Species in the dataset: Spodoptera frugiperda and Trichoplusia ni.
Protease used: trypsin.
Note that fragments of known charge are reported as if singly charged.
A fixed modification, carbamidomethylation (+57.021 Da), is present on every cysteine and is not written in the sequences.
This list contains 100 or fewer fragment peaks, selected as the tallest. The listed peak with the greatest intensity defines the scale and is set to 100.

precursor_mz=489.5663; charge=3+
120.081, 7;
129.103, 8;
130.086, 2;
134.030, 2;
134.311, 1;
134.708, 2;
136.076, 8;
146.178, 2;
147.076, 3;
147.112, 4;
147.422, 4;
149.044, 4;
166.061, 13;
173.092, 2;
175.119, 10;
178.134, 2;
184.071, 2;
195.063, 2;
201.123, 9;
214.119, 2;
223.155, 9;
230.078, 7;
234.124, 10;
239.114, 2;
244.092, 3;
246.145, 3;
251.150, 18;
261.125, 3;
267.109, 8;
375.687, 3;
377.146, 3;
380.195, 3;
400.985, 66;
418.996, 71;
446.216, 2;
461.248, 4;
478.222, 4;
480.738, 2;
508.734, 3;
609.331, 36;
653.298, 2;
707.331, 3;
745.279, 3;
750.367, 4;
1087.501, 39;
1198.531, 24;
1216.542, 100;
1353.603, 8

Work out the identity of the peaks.
y1 (175.119), y4 (609.331), y7(2+) (508.734), y8 (1087.501), y9 (1216.542), y10 (1353.603), b2 (251.150), b3 (380.195), y5-NH3 (707.331), y9-H2O (1198.531), a2 (223.155), internal HE-CO (239.114), internal HE (267.109), imm. F (120.081), imm. Y (136.076)

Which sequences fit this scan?
LHEAYEDMFRR (99%)

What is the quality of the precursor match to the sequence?
The theoretical m/z is 489.5664, which gives an error of -0.1 ppm.

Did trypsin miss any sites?
Uncut after R10; total 1.

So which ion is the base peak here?
m/z 1216.542 corresponds to y9, i.e. the last 9 residues (EAYEDMFRR), charge 1+.

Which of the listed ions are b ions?
b2 and b3.